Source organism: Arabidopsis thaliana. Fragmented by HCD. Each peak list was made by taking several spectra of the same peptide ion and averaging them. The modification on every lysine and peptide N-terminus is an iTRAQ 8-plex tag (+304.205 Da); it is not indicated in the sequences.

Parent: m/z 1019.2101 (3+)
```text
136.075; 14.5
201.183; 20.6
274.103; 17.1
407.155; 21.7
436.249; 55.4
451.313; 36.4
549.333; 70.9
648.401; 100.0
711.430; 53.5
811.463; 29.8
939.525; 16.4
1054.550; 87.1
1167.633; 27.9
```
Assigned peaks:
| m/z | ion |
|---|---|
| 451.313 | y1+ |
| 711.430 | y3+ |
| 436.249 | b1+ |
| 549.333 | b2+ |
| 648.401 | b3+ |
| 811.463 | b4+ |
| 939.525 | b5+ |
| 1054.550 | b6+ |
| 1167.633 | b7+ |
| 274.103 | internal-TGD |
| 407.155 | internal-YQD |
| 136.075 | Y immonium |
Suggested sequence: MLVYQDLLTGDELLSDSFPYK (confidence 90%)
Mods: only the fixed ones
Calculated mass: 3054.6085 Da
Residues the ladder does not order: L8-F18, P19-Y20